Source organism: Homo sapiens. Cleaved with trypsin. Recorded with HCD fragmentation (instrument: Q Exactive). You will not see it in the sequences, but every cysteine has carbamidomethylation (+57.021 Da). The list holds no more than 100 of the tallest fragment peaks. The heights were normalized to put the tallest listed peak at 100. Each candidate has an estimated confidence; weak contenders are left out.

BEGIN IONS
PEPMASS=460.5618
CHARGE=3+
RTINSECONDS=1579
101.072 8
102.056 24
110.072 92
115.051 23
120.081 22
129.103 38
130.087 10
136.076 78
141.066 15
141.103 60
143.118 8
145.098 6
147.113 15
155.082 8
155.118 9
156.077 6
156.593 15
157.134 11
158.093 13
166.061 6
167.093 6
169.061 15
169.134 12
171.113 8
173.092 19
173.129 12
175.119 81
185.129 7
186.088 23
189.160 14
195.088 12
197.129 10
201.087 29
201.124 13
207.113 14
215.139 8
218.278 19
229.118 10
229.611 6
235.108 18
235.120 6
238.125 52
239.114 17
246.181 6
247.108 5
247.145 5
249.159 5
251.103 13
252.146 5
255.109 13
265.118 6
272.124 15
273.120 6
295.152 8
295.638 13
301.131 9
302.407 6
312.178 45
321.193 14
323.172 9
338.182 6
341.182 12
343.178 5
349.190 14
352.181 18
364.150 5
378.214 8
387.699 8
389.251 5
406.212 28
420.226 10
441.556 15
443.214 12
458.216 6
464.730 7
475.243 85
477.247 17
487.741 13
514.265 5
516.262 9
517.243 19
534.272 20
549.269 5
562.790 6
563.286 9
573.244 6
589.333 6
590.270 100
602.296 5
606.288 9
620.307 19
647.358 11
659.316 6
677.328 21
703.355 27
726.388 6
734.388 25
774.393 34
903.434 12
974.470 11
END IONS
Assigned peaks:
E immonium	102.056
H immonium	110.072
Y immonium	136.076
y2++	156.593
int(AL-CO)	157.134
y1-NH3	158.093
int(AE-CO)	173.092
y1	175.119
int(AL)	185.129
int(AE)	201.087
int(LD-CO)	201.124
int(YA-CO)	207.113
int(LD)	229.118
y3-NH3++	229.611
int(YA)	235.108
y3++	238.125
int(AEA)	272.124
y2-NH3	295.152
y4++	295.638
int(YH)	301.131
y2	312.178
y5-H2O++	343.178
y5++	352.181
int(YAE)	364.150
a2	378.214
y6++	387.699
b2	406.212
y7-H2O++	443.214
y3-NH3	458.216
y3	475.243
b3	477.247
y8++	487.741
y4-NH3	573.244
y4	590.270
b4	606.288
b5-H2O	659.316
b5	677.328
y5	703.355
y6	774.393
y7	903.434
y8	974.470
Call: K(+114.04)YAEALDYHR
ID confidence: very high
Elemental formula: C61H90N18O19 | Backbone bonds with an ion: 8 of 9 | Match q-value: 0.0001 | From protein: Cell division cycle protein 16 homolog (CDC16, Q13042) | Residues whose order the peaks leave open: K1-Y2